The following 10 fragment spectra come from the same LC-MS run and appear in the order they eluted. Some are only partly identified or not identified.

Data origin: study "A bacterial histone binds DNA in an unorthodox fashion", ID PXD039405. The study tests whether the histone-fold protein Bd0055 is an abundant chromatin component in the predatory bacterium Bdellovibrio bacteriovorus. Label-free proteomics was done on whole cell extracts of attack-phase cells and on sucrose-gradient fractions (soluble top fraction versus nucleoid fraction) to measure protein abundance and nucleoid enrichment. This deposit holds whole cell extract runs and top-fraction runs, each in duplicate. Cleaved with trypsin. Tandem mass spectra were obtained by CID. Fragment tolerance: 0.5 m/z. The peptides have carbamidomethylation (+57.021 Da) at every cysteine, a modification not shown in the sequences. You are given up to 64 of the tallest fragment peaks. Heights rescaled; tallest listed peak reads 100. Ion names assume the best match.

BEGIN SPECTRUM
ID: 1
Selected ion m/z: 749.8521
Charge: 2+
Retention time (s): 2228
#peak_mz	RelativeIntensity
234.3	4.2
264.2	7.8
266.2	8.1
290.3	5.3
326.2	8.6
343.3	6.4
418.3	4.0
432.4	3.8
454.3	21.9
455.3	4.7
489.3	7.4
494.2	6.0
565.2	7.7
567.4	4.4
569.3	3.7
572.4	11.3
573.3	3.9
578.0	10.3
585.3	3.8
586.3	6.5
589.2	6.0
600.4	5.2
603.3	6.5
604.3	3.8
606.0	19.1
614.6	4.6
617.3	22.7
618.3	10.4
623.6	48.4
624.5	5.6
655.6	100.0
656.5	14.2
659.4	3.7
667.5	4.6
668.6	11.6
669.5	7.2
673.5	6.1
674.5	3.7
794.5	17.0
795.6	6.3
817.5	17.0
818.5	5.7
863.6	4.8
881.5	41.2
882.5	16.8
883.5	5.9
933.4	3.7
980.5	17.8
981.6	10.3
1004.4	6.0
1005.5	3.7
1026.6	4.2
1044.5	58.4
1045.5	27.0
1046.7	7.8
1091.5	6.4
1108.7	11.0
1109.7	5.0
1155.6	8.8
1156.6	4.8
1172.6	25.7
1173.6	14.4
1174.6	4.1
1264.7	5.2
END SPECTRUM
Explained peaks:
- 655.6: y12++
- 1044.5: y10
- 881.5: y9
- 1045.5: y10 isotope
- 1172.6: y11
- 617.3: b5
- 454.3: b4
- 794.5: y8
- 882.5: y9 isotope
- 1173.6: y11 isotope
- 618.3: b5 isotope
- 578.0: y11-H2O++
- 1155.6: y11-NH3
- 326.2: b3
- 795.6: y8 isotope
- 1004.4: b10
- 600.4: b5-NH3
- 1264.7: b12
- 1156.6: y11-NH3 isotope
- 863.6: y9-H2O
- 455.3: b4 isotope
- 1026.6: y10-H2O
- 234.3: y2
- 1005.5: b10 isotope
- 933.4: b9
Rank 1: STHQYSGTAAM[Oxidation]LSK with an M+1 precursor - 0.99
Modified residues: oxidation on M11
Taxon: Bdellovibrio bacteriovorus
Precursor neutral mass: 1497.690 Da (M+1 peak)
Residues the ladder does not order: S1-T2, G7-A9, M11-L12, S13-K14

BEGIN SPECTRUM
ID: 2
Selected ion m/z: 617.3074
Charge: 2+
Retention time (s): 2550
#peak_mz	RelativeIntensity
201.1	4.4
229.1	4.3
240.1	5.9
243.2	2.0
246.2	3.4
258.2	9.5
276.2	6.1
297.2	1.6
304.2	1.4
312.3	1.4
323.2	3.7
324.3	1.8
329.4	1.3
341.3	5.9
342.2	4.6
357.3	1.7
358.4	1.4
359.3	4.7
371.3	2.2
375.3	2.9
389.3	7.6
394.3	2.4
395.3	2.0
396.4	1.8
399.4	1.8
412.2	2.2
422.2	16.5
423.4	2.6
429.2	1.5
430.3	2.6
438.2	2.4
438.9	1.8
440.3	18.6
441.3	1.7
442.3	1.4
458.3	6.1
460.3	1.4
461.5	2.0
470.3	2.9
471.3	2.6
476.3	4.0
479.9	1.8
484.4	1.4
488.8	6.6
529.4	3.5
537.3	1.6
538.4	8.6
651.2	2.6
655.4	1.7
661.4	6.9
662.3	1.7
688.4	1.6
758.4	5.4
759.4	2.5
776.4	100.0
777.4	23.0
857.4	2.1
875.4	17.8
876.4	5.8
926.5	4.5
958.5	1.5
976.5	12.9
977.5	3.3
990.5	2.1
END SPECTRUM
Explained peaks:
- 776.4: y7
- 777.4: y7 isotope
- 440.3: b5-H2O
- 875.4: y8
- 976.5: y9
- 258.2: b3
- 538.4: y10++
- 661.4: y6
- 488.8: y9++
- 240.1: b3-H2O
- 341.3: b4-H2O
- 876.4: y8 isotope
- 359.3: b4
- 476.3: y4
- 977.5: y9 isotope
- 375.3: y3
- 430.3: a5
- 438.2: y8++
- 857.4: y8-H2O
- 441.3: b5-H2O isotope
- 662.3: y6 isotope
- 304.2: y2
Rank 1: GTVTVN[Deamidated]GQTAER - 0.95
Modified residues: deamidation on N6
Mass error: +0.4 ppm
Taxon: Bdellovibrio bacteriovorus
Precursor neutral mass: 1232.600 Da
Residues the ladder does not order: G1-T2, G7-Q8, E11-R12

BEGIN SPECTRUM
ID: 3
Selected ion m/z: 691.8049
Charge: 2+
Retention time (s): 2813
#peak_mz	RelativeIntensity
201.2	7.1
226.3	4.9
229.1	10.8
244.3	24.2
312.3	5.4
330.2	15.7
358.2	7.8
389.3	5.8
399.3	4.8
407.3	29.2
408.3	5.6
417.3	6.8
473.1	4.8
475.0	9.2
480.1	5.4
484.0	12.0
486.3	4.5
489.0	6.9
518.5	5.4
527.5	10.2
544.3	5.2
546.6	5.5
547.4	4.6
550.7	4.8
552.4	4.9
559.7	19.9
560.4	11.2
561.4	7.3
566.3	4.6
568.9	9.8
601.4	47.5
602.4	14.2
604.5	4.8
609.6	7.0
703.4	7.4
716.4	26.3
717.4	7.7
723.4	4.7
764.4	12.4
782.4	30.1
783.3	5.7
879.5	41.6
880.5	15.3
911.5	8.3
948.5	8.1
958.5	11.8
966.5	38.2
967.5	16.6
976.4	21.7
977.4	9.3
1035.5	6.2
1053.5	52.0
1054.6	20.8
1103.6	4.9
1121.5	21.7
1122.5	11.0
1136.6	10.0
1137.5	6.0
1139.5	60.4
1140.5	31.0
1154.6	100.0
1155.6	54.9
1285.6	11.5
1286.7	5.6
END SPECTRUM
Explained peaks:
- 1154.6: y10
- 1139.5: b10
- 1155.6: y10 isotope
- 1053.5: y9
- 601.4: y5
- 879.5: y7
- 966.5: y8
- 1140.5: b10 isotope
- 782.4: b7
- 407.3: y3
- 716.4: y6
- 244.3: y2
- 1121.5: b10-H2O
- 976.4: b9
- 1054.6: y9 isotope
- 967.5: y8 isotope
- 330.2: b3
- 880.5: y7 isotope
- 602.4: y5 isotope
- 764.4: b7-H2O
- 484.0: y8++
- 958.5: b9-H2O
- 1285.6: y11
- 1122.5: b10-H2O isotope
- 229.1: b2
- 527.5: y9++
- 1136.6: y10-H2O
- 568.9: y10-H2O++
- 977.4: b9 isotope
- 475.0: y8-H2O++
- 948.5: y8-H2O
- 717.4: y6 isotope
- 201.2: a2
- 417.3: b4
- 1035.5: y9-H2O
- 783.3: b7 isotope
- 408.3: y3 isotope
- 1286.7: y11 isotope
- 312.3: b3-H2O
- 544.3: y4
- 226.3: y2-H2O
- 399.3: b4-H2O
- 486.3: b5-H2O
Rank 1: PMTSSYDGHYPK - 0.99
Modified residues: none
Mass error: -1.4 ppm
Taxon: Bdellovibrio bacteriovorus
Precursor neutral mass: 1381.595 Da
Residues the ladder does not order: P11-K12

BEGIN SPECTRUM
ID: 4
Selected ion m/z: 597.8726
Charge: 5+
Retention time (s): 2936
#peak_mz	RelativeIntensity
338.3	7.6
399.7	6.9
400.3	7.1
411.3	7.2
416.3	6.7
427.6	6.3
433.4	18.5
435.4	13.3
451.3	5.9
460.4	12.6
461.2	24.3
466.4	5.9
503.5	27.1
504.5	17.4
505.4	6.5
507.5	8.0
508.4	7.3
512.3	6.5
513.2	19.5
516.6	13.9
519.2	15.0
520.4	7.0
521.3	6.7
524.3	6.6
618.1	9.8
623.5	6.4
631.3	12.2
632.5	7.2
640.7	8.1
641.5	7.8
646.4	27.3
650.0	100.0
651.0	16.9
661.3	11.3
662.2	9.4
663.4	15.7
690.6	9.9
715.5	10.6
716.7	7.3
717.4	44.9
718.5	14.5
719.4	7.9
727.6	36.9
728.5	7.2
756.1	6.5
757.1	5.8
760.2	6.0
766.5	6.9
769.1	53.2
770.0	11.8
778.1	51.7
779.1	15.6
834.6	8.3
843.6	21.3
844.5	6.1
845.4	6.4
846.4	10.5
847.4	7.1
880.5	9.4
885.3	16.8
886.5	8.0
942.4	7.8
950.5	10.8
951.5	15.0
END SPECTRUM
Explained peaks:
- 650.0: y11++
- 778.1: b13++
- 727.6: b12++
- 843.6: b14++
- 513.2: b4
- 663.4: b11++
- 435.4: y7++
- 661.3: y5
- 715.5: y12++
- 524.3: y4
Rank 1: NIREEQDSHSEQTMTQSIAHHTM[Oxidation]TR with an M+2 precursor - 0.55; else NIREEQDSHSEQ[Deamidated]TMTQSIAHHTM[Oxidation]TR with an M+1 precursor - 0.10; else NIREEQDSHSEQTMTQ[Deamidated]SIAHHTM[Oxidation]TR with an M+1 precursor - 0.10; else N[Deamidated]IREEQDSHSEQTMTQSIAHHTM[Oxidation]TR with an M+1 precursor - 0.05; else none of these - 0.20
Either deamidation, or the instrument picked a heavier isotope.
Taxon: Bdellovibrio bacteriovorus
Precursor neutral mass: 2984.327 Da (M+2 peak)

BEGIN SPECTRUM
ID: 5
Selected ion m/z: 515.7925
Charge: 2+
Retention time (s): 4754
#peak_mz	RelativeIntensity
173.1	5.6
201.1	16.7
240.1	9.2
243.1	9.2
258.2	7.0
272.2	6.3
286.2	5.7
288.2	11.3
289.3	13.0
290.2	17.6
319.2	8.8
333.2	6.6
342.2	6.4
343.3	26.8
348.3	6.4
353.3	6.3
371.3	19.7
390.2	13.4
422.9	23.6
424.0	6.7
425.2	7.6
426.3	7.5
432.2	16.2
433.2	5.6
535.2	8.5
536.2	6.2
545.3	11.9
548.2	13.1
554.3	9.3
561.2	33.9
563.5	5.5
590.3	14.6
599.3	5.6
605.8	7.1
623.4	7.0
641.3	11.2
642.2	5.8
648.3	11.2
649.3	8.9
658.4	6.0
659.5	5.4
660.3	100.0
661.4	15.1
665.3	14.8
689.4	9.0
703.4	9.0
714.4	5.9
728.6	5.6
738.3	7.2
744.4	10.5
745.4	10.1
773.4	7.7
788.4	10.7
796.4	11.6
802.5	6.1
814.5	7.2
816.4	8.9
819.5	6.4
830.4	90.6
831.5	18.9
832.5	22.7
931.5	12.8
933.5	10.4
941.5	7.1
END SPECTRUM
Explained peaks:
- 660.3: y6
- 830.4: y8
- 561.2: y5
- 343.3: a4
- 371.3: b4
- 831.5: y8 isotope
- 201.1: b2
- 432.2: y4
- 661.4: y6 isotope
- 931.5: y9
- 240.1: b3-H2O
- 319.2: y3
- 773.4: y7
- 258.2: b3
- 353.3: b4-H2O
- 173.1: a2
- 599.3: b6
- 433.2: y4 isotope
Rank 1: VTGIVELN[Deamidated]GK - 0.95
Modified residues: deamidation on N8
Mass error: -0.2 ppm
Taxon: Bdellovibrio bacteriovorus
Precursor neutral mass: 1029.570 Da
Residues the ladder does not order: N8-K10

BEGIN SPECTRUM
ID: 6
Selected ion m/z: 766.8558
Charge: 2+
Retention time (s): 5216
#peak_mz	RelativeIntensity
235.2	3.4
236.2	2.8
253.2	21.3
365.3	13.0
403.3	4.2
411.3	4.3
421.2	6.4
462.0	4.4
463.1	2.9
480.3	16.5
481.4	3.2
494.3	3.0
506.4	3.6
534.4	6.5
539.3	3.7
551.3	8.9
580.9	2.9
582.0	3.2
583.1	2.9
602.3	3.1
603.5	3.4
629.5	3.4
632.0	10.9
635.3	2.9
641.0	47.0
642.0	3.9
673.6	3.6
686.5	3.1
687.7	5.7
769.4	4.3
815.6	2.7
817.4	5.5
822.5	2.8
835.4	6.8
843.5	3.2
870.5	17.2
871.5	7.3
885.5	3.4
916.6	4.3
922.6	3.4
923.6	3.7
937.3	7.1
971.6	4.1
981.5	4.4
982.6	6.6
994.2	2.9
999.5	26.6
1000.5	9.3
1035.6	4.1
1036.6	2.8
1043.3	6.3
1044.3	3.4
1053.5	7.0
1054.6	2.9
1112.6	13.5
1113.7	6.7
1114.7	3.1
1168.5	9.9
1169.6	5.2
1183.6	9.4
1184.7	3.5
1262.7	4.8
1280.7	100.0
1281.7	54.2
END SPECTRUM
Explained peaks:
- 1280.7: y12
- 1281.7: y12 isotope
- 641.0: y12++
- 999.5: y9
- 253.2: b2
- 870.5: y8
- 480.3: y4
- 1112.6: y10
- 365.3: y3
- 632.0: y12-H2O++
- 1168.5: b11
- 1183.6: y11
- 1000.5: y9 isotope
- 551.3: y5
- 871.5: y8 isotope
- 1053.5: b10
- 835.4: b8
- 1113.7: y10 isotope
- 534.4: b5
- 421.2: b4
- 817.4: b8-H2O
- 1169.6: b11 isotope
- 1262.7: y12-H2O
- 981.5: y9-H2O
- 769.4: y7
- 403.3: b4-H2O
- 1035.6: b10-H2O
- 1184.7: y11 isotope
- 235.2: b2-H2O
- 481.4: y4 isotope
- 1054.6: b10 isotope
- 1036.6: b10-H2O isotope
Rank 1: DHPAIETAFAN[Deamidated]SMK - 0.99
Modified residues: deamidation on N11
Mass error: -0.4 ppm
Taxon: Bdellovibrio bacteriovorus
Precursor neutral mass: 1531.697 Da
Residues the ladder does not order: D1-H2, S12-K14

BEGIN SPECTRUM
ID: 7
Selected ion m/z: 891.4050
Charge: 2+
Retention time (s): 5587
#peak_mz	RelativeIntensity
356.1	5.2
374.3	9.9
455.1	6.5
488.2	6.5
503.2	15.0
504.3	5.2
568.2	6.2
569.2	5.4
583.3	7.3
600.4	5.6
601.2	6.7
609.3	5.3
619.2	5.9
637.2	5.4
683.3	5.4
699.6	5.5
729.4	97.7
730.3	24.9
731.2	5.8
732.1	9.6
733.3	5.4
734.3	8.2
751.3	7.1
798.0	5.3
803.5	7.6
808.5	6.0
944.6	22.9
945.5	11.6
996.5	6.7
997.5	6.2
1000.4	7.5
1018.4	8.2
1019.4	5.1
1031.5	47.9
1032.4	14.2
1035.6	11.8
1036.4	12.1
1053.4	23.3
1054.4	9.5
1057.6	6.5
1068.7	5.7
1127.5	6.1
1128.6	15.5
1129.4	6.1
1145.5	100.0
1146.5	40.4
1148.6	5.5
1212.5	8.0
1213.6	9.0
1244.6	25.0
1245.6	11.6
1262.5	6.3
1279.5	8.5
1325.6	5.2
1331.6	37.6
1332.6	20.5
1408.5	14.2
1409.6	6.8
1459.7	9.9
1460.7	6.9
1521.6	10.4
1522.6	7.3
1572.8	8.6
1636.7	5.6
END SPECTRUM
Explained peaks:
- 1145.5: y10
- 729.4: y6
- 1031.5: y9
- 1146.5: y10 isotope
- 1331.6: y12
- 1244.6: y11
- 730.3: y6 isotope
- 1053.4: b10
- 944.6: y8
- 1332.6: y12 isotope
- 1128.6: y10-NH3
- 503.2: y4
- 1032.4: y9 isotope
- 1408.5: b13
- 1036.4: b10-NH3
- 945.5: y8 isotope
- 1245.6: y11 isotope
- 1521.6: b14
- 374.3: y3
- 1054.4: b10 isotope
- 1279.5: b12
- 734.3: b7-NH3
- 1522.6: b14 isotope
- 751.3: b7
- 1409.6: b13 isotope
- 1262.5: b12-NH3
- 1129.4: y10-NH3 isotope
- 1127.5: y10-H2O
- 619.2: b6-H2O
- 637.2: b6
- 609.3: a6
- 356.1: y3-H2O
- 504.3: y4 isotope
Rank 1: MN[Deamidated]GFSVNSTNPEEINK - 0.95
Modified residues: deamidation on N2
Mass error: +0.9 ppm
Taxon: Bdellovibrio bacteriovorus
Precursor neutral mass: 1780.795 Da
Residues the ladder does not order: M1-F4, T9-N10, P11-E12, N15-K16

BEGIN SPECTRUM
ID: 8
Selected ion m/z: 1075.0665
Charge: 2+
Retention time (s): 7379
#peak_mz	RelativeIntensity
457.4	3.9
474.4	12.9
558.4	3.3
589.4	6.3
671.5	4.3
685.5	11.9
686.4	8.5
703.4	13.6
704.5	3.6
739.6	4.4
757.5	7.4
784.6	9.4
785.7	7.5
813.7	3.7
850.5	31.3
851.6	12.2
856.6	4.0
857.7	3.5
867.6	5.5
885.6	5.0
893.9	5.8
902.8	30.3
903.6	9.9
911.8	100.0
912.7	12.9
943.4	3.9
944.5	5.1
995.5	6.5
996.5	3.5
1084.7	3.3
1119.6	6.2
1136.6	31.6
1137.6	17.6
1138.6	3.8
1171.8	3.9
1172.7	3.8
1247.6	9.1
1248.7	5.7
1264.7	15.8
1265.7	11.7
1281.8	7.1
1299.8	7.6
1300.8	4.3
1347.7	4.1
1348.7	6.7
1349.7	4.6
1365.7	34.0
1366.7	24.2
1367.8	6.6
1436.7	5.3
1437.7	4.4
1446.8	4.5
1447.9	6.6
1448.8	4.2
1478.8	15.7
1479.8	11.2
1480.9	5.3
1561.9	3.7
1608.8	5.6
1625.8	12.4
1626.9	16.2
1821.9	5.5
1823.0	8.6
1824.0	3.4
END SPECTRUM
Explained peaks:
- 911.8: y17++
- 1365.7: y13
- 1136.6: y11
- 850.5: y8
- 902.8: y17-H2O++
- 1366.7: y13 isotope
- 1137.6: y11 isotope
- 1264.7: y12
- 1478.8: y14
- 703.4: y7
- 474.4: y5
- 1625.8: y15
- 851.6: y8 isotope
- 685.5: y7-H2O
- 1265.7: y12 isotope
- 1479.8: y14 isotope
- 784.6: b7
- 1247.6: y12-NH3
- 1299.8: b12
- 1281.8: b12-H2O
- 1348.7: y13-NH3
- 995.5: b9-H2O
- 589.4: y6
- 1119.6: y11-NH3
- 1248.7: y12-NH3 isotope
- 1608.8: y15-NH3
- 867.6: b8-H2O
- 1821.9: y17
- 885.6: b8
- 1349.7: y13-NH3 isotope
- 1446.8: b13
- 671.5: b6
- 1300.8: b12 isotope
- 1347.7: y13-H2O
- 1171.8: b11
- 457.4: y5-NH3
- 813.7: y15++
- 704.5: y7 isotope
- 1084.7: b10
Rank 1: VQ[Deamidated]VPVFLTQASQFNDGGVNK - 0.90
Modified residues: deamidation on Q2
Mass error: +15.5 ppm
Taxon: Bdellovibrio bacteriovorus
Precursor neutral mass: 2148.118 Da
Residues the ladder does not order: V1-V3, P4-V5, G16-K20

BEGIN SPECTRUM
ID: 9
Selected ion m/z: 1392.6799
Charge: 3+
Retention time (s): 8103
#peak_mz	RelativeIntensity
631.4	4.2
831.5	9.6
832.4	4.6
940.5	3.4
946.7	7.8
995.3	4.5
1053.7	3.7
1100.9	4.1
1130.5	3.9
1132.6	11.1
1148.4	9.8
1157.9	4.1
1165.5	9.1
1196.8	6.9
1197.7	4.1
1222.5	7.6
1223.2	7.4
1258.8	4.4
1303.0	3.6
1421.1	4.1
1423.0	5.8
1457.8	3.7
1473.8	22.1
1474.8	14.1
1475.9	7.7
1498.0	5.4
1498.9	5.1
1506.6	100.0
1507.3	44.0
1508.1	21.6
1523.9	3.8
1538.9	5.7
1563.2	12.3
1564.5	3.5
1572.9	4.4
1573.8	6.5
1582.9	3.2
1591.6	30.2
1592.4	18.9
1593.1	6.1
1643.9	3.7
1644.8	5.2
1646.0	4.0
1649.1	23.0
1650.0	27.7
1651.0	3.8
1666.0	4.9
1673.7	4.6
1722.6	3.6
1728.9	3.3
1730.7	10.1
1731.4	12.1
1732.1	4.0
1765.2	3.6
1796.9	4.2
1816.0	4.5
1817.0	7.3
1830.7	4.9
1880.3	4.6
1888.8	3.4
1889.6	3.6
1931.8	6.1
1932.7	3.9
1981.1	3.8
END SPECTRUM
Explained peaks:
- 1506.6: y29++
- 1591.6: y31++
- 1649.1: y32++
- 1473.8: y14
- 1474.8: y14 isotope
- 1563.2: y30++
- 1132.6: y10
- 1730.7: y33++
- 831.5: y8
- 1165.5: b11
- 946.7: y9
- 832.4: y8 isotope
- 1816.0: y18
- 995.3: b9
- 1572.9: y15
- 631.4: y6
- 1157.9: y22++
- 1643.9: y16
Rank 1: ANDTGEEYN[Deamidated]GLPALATDENRLDATAVGGNIWDSLEQGLGK - 0.70; else ANDTGEEYNGLPALATDENRLDATAVGGN[Deamidated]IWDSLEQGLGK - 0.10; else ANDTGEEYNGLPALATDEN[Deamidated]RLDATAVGGNIWDSLEQGLGK - 0.05
Taxon: Bdellovibrio bacteriovorus
Precursor neutral mass: 4175.018 Da

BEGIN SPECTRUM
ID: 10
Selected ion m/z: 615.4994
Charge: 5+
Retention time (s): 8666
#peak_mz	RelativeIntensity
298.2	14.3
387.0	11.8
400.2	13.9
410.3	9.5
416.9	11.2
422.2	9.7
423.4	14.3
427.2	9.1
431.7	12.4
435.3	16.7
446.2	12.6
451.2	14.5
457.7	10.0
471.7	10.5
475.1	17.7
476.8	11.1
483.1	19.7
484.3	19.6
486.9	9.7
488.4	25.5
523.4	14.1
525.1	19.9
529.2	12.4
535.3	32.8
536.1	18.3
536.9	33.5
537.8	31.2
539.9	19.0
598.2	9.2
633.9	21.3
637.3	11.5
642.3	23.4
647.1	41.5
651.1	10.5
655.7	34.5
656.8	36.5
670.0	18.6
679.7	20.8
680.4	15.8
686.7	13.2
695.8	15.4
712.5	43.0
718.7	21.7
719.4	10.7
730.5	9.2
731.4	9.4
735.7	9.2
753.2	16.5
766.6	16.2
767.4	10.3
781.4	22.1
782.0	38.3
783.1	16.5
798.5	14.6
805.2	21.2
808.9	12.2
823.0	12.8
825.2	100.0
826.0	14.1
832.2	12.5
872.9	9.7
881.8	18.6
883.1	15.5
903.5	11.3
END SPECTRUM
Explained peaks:
- 825.2: y14++
- 712.5: b12++
- 655.7: b11++
- 781.4: y13++
- 881.8: y15++
- 637.3: b5
- 427.2: b7++
Rank 1: VHRDEESNETIISGM[Oxidation]GELHLEIYVER with an M+2 precursor - 0.85; else VHRDEESN[Deamidated]ETIISGM[Oxidation]GELHLEIYVER with an M+1 precursor - 0.10
Either deamidation, or the instrument picked a heavier isotope.
Modified residues: oxidation on M15
Taxon: Bdellovibrio bacteriovorus
Precursor neutral mass: 3072.461 Da (M+2 peak)
Residues the ladder does not order: V1-E5, E6-S7, N8-I11, G14-R26